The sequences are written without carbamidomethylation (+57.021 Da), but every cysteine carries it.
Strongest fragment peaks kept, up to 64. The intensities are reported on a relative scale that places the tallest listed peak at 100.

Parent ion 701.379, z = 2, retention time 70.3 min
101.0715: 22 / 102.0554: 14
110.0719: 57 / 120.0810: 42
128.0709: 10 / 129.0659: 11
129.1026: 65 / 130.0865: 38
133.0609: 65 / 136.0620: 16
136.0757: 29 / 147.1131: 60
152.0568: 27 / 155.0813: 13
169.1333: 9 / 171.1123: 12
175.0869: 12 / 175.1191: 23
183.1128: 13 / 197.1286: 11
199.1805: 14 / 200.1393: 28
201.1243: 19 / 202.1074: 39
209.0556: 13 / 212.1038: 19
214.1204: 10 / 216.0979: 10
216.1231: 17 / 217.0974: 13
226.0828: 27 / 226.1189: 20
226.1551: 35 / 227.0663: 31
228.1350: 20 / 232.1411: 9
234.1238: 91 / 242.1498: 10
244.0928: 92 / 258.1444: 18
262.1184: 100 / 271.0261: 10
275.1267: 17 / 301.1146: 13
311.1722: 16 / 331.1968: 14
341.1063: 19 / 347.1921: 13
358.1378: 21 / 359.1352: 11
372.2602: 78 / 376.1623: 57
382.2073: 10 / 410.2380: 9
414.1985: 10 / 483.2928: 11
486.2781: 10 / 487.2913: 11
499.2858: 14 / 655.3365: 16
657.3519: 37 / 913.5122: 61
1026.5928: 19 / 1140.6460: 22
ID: NFNIGQDIQPKK
Certainty: very likely
Other contenders: nothing close
Mods: none
Elemental formula: C62H100N18O19
Monoisotopic mass: 1400.7412 Da
Source protein: Large ribosomal subunit protein eL8 (rpl-7A, Q966C6)
Measured neutral mass: 1400.743 Da
Identified fragments:
101.0715: 22 = imm. Q / 102.0554: 14 = n/a
110.0719: 57 = n/a / 120.0810: 42 = imm. F
128.0709: 10 = n/a / 129.0659: 11 = n/a
129.1026: 65 = y1-H2O / 130.0865: 38 = y1-NH3
133.0609: 65 = n/a / 136.0620: 16 = n/a
136.0757: 29 = n/a / 147.1131: 60 = y1
152.0568: 27 = n/a / 155.0813: 13 = n/a
169.1333: 9 = n/a / 171.1123: 12 = n/a
175.0869: 12 = n/a / 175.1191: 23 = n/a
183.1128: 13 = n/a / 197.1286: 11 = n/a
199.1805: 14 = n/a / 200.1393: 28 = n/a
201.1243: 19 = n/a / 202.1074: 39 = n/a
209.0556: 13 = n/a / 212.1038: 19 = n/a
214.1204: 10 = n/a / 216.0979: 10 = n/a
216.1231: 17 = n/a / 217.0974: 13 = n/a
226.0828: 27 = n/a / 226.1189: 20 = n/a
226.1551: 35 = n/a / 227.0663: 31 = n/a
228.1350: 20 = n/a / 232.1411: 9 = n/a
234.1238: 91 = a2 / 242.1498: 10 = n/a
244.0928: 92 = n/a / 258.1444: 18 = n/a
262.1184: 100 = b2 / 271.0261: 10 = n/a
275.1267: 17 = n/a / 301.1146: 13 = internal-GQD
311.1722: 16 = n/a / 331.1968: 14 = n/a
341.1063: 19 = n/a / 347.1921: 13 = n/a
358.1378: 21 = n/a / 359.1352: 11 = b3-NH3
372.2602: 78 = y3 / 376.1623: 57 = b3
382.2073: 10 = n/a / 410.2380: 9 = n/a
414.1985: 10 = internal-IGQD / 483.2928: 11 = y4-NH3
486.2781: 10 = n/a / 487.2913: 11 = n/a
499.2858: 14 = n/a / 655.3365: 16 = n/a
657.3519: 37 = n/a / 913.5122: 61 = y8
1026.5928: 19 = y9 / 1140.6460: 22 = y10

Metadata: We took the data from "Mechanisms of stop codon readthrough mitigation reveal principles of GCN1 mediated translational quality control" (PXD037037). Organisms in this study: Caenorhabditis elegans and Homo sapiens. Peptides were generated by digestion with trypsin. Which instrument and fragmentation? Q Exactive HF and HCD.